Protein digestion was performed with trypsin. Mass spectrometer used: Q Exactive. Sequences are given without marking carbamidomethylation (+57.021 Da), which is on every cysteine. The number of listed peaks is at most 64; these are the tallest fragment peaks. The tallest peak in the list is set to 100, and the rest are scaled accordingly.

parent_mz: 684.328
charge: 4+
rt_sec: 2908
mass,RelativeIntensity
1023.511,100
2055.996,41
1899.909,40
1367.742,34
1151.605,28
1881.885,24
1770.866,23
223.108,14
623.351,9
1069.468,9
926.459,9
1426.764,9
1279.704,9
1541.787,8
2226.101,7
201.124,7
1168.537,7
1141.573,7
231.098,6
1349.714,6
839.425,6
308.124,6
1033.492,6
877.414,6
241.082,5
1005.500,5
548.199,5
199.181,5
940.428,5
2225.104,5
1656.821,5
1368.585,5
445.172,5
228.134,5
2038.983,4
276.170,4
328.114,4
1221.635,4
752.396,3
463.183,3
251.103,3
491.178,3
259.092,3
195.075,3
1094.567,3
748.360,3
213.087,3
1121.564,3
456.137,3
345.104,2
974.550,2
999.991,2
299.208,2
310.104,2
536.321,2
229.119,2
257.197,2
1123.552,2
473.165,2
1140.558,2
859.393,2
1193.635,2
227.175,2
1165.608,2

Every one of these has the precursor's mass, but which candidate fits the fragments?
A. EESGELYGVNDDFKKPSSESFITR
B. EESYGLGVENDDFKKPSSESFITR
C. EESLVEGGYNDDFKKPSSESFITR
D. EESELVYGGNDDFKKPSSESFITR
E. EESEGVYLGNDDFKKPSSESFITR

(B)

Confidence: near certain, 99%
Labelled peaks: internal-VE-CO 201.124 | internal-SY-CO 223.108 | internal-GLG 228.134 | internal-VE 229.119 | a2 231.098 | b2-H2O 241.082 | internal-SY 251.103 | internal-KK 257.197 | b2 259.092 | y2 276.170 | internal-SYG 308.124 | b3-H2O 328.114 | internal-NDD 345.104 | b4-H2O 491.178 | y4 536.321 | b5-H2O 548.199 | y5 623.351 | y6 752.396 | y7 839.425 | y8 926.459 | y17^2 999.991 | y9-H2O 1005.500 | y9 1023.511 | y10 1151.605 | y11 1279.704 | y12 1426.764 | y13 1541.787 | y14 1656.821 | y15 1770.866 | y16-H2O 1881.885 | y16 1899.909 | y18-NH3 2038.983 | y18 2055.996 | y20 2226.101